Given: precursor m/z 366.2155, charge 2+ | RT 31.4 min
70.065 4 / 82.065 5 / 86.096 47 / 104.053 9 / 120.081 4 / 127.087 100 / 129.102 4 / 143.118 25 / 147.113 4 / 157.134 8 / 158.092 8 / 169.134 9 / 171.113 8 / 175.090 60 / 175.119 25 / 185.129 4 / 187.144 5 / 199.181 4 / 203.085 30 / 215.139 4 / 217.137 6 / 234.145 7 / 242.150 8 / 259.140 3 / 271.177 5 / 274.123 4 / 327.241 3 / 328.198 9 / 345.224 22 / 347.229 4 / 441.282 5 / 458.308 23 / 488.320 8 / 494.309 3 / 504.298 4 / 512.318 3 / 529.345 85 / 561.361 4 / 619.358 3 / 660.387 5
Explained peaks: 175.119 -> y1+ | 345.224 -> y3+ | 458.308 -> y4+ | 529.345 -> y5+ | 660.387 -> y6+ | 203.085 -> b2+ | 274.123 -> b3+ | 158.092 -> y1-NH3+ | 271.177 -> y2-NH3+ | 328.198 -> y3-NH3+ | 441.282 -> y4-NH3+ | 512.318 -> y5-NH3+ | 175.090 -> a2+ | 143.118 -> int(LG-CO) | 157.134 -> int(AL-CO) | 171.113 -> int(LG) | 185.129 -> int(AL) | 242.150 -> int(ALG) | 86.096 -> immonium L/I | 104.053 -> immonium M
What it could be: {"AMALGIR": "95%"}
Modifications: none; Error: +0.6 ppm; Observed mass: 730.416 Da; Residues whose order the peaks leave open: G5-I6

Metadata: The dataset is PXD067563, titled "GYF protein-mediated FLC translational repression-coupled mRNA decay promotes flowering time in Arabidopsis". This one is from Arabidopsis thaliana. Peptides were generated by digestion with trypsin. Acquired on Orbitrap Eclipse with HCD.